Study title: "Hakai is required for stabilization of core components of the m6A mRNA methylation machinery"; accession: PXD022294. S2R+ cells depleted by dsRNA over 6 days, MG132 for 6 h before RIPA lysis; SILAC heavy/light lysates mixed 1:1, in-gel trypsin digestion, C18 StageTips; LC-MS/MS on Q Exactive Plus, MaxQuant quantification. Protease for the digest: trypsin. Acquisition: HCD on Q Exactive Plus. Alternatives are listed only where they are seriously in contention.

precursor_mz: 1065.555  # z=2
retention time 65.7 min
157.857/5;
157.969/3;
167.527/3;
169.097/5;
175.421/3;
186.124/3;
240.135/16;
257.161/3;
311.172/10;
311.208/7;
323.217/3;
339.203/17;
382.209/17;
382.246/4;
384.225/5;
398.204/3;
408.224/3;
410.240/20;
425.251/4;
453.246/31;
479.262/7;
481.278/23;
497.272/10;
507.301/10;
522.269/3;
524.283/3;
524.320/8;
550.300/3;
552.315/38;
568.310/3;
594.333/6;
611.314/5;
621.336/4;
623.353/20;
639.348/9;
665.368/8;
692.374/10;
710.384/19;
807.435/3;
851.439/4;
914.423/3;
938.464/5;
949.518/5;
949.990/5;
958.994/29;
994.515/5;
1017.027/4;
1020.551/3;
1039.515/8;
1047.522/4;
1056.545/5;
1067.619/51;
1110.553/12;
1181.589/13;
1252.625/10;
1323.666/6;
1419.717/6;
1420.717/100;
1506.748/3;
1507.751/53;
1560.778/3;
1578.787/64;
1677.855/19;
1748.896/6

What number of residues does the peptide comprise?
25 residues in total.

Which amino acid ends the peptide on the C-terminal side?
K = lysine.

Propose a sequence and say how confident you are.
AAAPAAVASPAAAATSADASPSPAK[Label:13C(6)15N(2)]
Assignment confidence: 99%
Next best: none found

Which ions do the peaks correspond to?
y3+ 323.217, y5+ 507.301, y6+ 594.333, y7+ 665.368, y9+ 851.439, y10+ 938.464, y11+ 1039.515, y12+ 1110.553, y13+ 1181.589, y14+ 1252.625, y15+ 1323.666, y16+ 1420.717, y17+ 1507.751, y18+ 1578.787, y19+ 1677.855, y20+ 1748.896, y22++ 958.994, y23++ 994.515, b4+ 311.172, b5+ 382.209, b6+ 453.246, b7+ 552.315, b8+ 623.353, b9+ 710.384, b10+ 807.435, b12+ 949.518, b13+ 1020.551, y18-H2O+ 1560.778, y22-H2O++ 949.990, b9-H2O+ 692.374, a3+ 186.124, a6+ 425.251, a7+ 524.320, precursor-H2O++ 1056.545, internal AP 169.097, internal AAP 240.135, internal PAAV 339.203, internal PAAVA 410.240, internal PAAVAS 497.272

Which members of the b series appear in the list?
b4, b5, b6, b7, b8, b9, b10, b12 and b13.

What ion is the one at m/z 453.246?
m/z 453.246, ion b6+, the first 6 residues (AAAPAA), charge 1+.

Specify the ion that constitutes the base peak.
The peak at m/z 1420.717 is y16+: the last 16 residues (PAAAATSADASPSPAK), charge 1+.